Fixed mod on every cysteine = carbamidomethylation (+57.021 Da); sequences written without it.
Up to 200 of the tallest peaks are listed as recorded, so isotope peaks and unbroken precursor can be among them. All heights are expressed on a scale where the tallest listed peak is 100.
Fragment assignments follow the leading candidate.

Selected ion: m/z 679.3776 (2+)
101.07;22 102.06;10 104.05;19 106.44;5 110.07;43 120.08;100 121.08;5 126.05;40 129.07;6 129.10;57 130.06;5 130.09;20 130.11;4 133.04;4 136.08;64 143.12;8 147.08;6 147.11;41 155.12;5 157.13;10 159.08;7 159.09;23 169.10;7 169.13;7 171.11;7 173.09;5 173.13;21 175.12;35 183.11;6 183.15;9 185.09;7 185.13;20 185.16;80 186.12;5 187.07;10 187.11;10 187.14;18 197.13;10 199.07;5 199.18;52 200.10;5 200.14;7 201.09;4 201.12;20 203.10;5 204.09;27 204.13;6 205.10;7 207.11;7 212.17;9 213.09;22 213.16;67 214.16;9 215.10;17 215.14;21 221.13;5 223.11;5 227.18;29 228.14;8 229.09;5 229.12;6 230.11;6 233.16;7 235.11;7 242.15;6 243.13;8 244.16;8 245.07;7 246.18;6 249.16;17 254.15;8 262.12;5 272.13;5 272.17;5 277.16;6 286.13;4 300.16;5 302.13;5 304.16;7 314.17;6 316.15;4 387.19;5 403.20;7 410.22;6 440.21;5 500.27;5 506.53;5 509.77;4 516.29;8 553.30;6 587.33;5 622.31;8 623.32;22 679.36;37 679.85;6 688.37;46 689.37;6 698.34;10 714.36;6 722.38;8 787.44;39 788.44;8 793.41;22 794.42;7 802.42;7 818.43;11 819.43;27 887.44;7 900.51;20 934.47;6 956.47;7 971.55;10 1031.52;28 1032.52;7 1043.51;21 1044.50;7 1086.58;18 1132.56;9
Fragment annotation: y1 at 175.12 | y3 at 403.20 | y4 at 516.29 | y5 at 587.33 | y6 at 688.37 | y7 at 787.44 | y8 at 900.51 | y9 at 971.55 | y10 at 1086.58 | b2 at 159.08 | b4 at 387.19 | b3-H2O at 254.15 | b5-H2O at 440.21 | b6-H2O at 553.30 | a3 at 244.16 | y7 isotope at 788.44
Match: ASIDALVTAINNR
Confidence: probable
Precursor error: +3.3 ppm; Explained intensity: 14%; Bonds covered: 10 of 12; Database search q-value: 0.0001; Order taken from the database: A1-S2

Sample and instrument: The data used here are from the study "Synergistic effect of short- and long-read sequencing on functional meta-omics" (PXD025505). Experimental condition: organism: human gut metagenome; material: feces; clinical group: healthy; extract: protein fraction from sequential DNA/RNA/protein extraction, in-gel tryptic digest. The proteins had been digested by trypsin. Mass spectrometer used: Q Exactive HF.